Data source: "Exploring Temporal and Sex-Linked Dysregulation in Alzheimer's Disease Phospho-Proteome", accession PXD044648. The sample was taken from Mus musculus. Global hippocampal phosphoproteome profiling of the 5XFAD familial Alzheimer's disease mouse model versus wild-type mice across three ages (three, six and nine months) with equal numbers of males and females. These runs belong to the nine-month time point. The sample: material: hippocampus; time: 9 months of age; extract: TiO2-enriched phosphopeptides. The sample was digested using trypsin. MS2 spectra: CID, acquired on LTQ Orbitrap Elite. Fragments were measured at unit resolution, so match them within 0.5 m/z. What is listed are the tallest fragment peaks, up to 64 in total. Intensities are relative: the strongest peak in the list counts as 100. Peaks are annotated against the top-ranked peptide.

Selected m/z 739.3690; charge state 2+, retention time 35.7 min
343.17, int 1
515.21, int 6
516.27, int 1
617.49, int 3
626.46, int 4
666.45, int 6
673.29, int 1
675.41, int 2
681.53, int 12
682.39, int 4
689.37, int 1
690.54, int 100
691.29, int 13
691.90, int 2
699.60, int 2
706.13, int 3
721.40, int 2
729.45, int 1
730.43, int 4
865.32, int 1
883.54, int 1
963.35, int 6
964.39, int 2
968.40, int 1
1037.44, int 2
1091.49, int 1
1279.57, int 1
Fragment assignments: 343.17 -> y3+; 963.35 -> y8+; 675.41 -> y11++; 515.21 -> b4+; 968.40 -> b8+; 865.32 -> y8-H3PO4+; 626.46 -> y11-H3PO4++; 1037.44 -> b9-H3PO4+; 617.49 -> b11-H3PO4++; 690.54 -> parent-H3PO4++; 730.43 -> parent-H2O++; 516.27 -> b4+ M+1; 964.39 -> y8+ M+1
Peptide matches:
- KEEKPEVQS(ph)PVK (almost certain)
Modifications: phosphorylation on S9
Calculated monoisotopic mass: 1476.7225 Da
Share of listed intensity explained: 72%
Protein: (E3-independent) E2 ubiquitin-conjugating enzyme UBE2O (Ube2o, Q6ZPJ3)
Species: Mus musculus
Precursor neutral mass: 1476.723 Da
Order taken from the database: E2-K4, P5-Q8, P10-K12